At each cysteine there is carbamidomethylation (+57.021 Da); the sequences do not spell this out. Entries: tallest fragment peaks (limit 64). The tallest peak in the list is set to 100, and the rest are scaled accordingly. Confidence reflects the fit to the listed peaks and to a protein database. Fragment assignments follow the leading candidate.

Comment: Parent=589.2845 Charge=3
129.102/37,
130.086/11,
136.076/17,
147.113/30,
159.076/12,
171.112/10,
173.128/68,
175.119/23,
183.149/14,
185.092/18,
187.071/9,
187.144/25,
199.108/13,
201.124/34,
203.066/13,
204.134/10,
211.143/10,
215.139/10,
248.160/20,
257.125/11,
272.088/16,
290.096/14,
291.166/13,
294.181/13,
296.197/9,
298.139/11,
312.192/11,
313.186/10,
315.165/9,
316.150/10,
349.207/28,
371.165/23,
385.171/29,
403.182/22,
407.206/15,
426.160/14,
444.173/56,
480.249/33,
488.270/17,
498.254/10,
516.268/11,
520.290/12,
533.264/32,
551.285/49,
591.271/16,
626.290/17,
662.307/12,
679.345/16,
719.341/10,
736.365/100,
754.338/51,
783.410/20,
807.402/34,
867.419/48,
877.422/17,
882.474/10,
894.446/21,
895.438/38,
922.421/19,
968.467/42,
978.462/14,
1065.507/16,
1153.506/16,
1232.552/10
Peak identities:
147.11,y1
248.16,y2
349.21,y3
480.25,y4
551.29,y5
679.35,y6
736.37,y7
807.40,y8
922.42,y9
1153.51,y12
201.12,b2
316.15,b3
403.18,b4
516.27,b5
129.10,y1-H2O
130.09,y1-NH3
719.34,y7-NH3
1232.55,y13-H2O
298.14,b3-H2O
385.17,b4-H2O
498.25,b5-H2O
173.13,a2
488.27,a5
159.08,internal DA-CO
185.09,internal PS
187.07,internal DA
203.07,internal SD
257.13,internal AGQ
272.09,internal SDS-H2O
290.10,internal SDS
444.17,internal PSGSD
Shortlist:
1) LSDSLPSGSDAGQAMTTK (prob. 0.90)
Modified residues: none | Elemental formula: C71H120N20O30S | Monoisotopic mass: 1764.8200 Da | Mass error: +6.6 ppm | Cleavages seen: 14 of 17 | Source protein: alpha-glucosidase (SMACR_08660, A0A8S8ZKC9) | Location: 762-779 | Precursor neutral mass: 1764.832 Da | Order not shown by the fragments: L1-S2, S7-S9
Likely co-fragmented peptide: LPTLYNADGSK/2 at m/z 589.81, with b2 211.14, y3 291.17, b3 312.19, y6 591.27, y7 754.34, y8 867.42, y9 968.47

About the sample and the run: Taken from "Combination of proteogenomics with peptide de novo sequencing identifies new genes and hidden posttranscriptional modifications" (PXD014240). The sample was sourced from Sordaria macrospora. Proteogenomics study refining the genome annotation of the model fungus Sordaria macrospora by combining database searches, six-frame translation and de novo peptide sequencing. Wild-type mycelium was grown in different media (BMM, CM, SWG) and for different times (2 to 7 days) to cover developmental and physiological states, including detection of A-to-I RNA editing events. Digest: trypsin.